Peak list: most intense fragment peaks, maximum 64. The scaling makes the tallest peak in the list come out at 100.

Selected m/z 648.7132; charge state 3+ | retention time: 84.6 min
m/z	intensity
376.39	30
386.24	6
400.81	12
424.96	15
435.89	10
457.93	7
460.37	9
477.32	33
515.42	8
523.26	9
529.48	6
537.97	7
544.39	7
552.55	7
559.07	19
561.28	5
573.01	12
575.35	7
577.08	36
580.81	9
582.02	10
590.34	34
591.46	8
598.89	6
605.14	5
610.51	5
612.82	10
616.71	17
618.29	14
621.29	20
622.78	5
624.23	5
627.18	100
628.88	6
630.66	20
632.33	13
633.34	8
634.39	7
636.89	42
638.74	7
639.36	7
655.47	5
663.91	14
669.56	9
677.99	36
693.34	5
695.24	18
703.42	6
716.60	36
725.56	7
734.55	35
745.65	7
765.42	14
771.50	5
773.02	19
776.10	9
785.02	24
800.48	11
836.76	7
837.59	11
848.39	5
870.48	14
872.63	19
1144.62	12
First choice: (+229.16)-ELEK(+42.01)VC(+57.02)NPIITK(+229.16)
P(correct): 99%
Elemental formula: C81[13C]8H152N18[15N]2O25S | Share of listed intensity explained: 35% | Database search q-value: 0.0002 | Protein's organism: Homo sapiens | Stretches of unproven order: E1-K4
Annotation:
376.39	30	y_1
386.24	6	b_4^2
400.81	12	y_5^2
424.96	15	unassigned
435.89	10	b_5^2
457.93	7	y_6^2
460.37	9	y_2-NH3
477.32	33	y_2
515.42	8	unassigned
523.26	9	unassigned
529.48	6	unassigned
537.97	7	y_7^2
544.39	7	unassigned
552.55	7	unassigned
559.07	19	unassigned
561.28	5	unassigned
573.01	12	b_7^2
575.35	7	unassigned
577.08	36	unassigned
580.81	9	unassigned
582.02	10	unassigned
590.34	34	y_3
591.46	8	y_3 M+1
598.89	6	unassigned
605.14	5	unassigned
610.51	5	unassigned
612.82	10	b_8-NH3^2 or b_8-H2O^2
616.71	17	unassigned
618.29	14	unassigned
621.29	20	b_8^2
622.78	5	unassigned
624.23	5	unassigned
627.18	100	unassigned
628.88	6	unassigned
630.66	20	unassigned
632.33	13	unassigned
633.34	8	unassigned
634.39	7	unassigned
636.89	42	unassigned
638.74	7	unassigned
639.36	7	unassigned
655.47	5	unassigned
663.91	14	unassigned
669.56	9	unassigned
677.99	36	b_9^2
693.34	5	unassigned
695.24	18	unassigned
703.42	6	y_4
716.60	36	unassigned
725.56	7	unassigned
734.55	35	b_10^2
745.65	7	unassigned
765.42	14	unassigned
771.50	5	b_4
773.02	19	unassigned
776.10	9	b_11-H2O^2
785.02	24	unassigned
800.48	11	y_5
836.76	7	unassigned
837.59	11	unassigned
848.39	5	unassigned
870.48	14	b_5
872.63	19	unassigned
1144.62	12	b_7

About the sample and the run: Source organism: Homo sapiens. Conditions of this sample: material: cells; health: high grade serous ovarian cancer; extract: acetyl-lysine peptide enrichment (acetylome); multiplexed conditions: cell line pairs (platinum-sensitive and resistant), carboplatin 8 h, 24 h or vehicle, plus bridge channel. Protease: trypsin. Acquisition: CID on Orbitrap Fusion. Fragments were measured at unit resolution, so match them within 0.5 m/z.